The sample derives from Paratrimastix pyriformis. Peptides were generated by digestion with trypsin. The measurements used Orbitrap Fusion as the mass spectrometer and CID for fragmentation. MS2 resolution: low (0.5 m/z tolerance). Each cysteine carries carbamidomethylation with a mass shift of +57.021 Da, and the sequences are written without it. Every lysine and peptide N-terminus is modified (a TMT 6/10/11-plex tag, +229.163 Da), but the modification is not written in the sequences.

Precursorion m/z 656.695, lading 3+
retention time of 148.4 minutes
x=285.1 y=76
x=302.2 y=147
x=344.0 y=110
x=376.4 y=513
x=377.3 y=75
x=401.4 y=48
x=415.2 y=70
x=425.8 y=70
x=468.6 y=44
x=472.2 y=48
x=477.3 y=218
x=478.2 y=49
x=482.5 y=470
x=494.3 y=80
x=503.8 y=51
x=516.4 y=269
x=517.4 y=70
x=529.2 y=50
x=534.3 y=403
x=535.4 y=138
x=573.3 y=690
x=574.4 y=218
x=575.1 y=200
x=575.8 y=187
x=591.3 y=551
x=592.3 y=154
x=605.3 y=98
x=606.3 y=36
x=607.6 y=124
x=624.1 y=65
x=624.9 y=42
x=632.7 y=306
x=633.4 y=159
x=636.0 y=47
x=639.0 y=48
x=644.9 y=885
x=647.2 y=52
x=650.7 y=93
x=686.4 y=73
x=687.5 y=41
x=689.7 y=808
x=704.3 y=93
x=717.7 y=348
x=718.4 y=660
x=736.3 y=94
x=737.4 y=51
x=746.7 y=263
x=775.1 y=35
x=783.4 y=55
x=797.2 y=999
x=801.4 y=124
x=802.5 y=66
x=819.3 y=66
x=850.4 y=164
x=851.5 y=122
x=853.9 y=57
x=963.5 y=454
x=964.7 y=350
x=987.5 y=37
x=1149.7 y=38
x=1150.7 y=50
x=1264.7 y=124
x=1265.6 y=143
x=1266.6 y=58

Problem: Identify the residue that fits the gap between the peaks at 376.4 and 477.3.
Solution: It works out to 100.9, which fits threonine (T) (residue mass 101.0).

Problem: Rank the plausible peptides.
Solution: EFVMNIWDLGGTK
Est. probability: 0.99

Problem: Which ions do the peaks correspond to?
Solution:
- y1, 376.4
- y2, 477.3
- y3, 534.3
- y4, 591.3
- y5, 704.3
- y6, 819.3
- b3, 605.3
- b4, 736.3
- b5, 850.4
- b6, 963.5
- b6 2+, 482.5
- b7 2+, 575.8
- b8, 1264.7
- b8 2+, 632.7
- b9 2+, 689.7
- b10 2+, 717.7
- b11 2+, 746.7
- b12 2+, 797.2
- y3-H2O, 516.4
- y4-H2O, 573.3
- y5-H2O, 686.4
- y6-H2O, 801.4
- y7-H2O, 987.5
- y7-H2O 2+, 494.3
- parent-H2O 3+, 650.7
- y1 iso1, 377.3
- y3-H2O iso1, 517.4
- y3 iso1, 535.4
- y4 iso1, 592.3
- b3 iso1, 606.3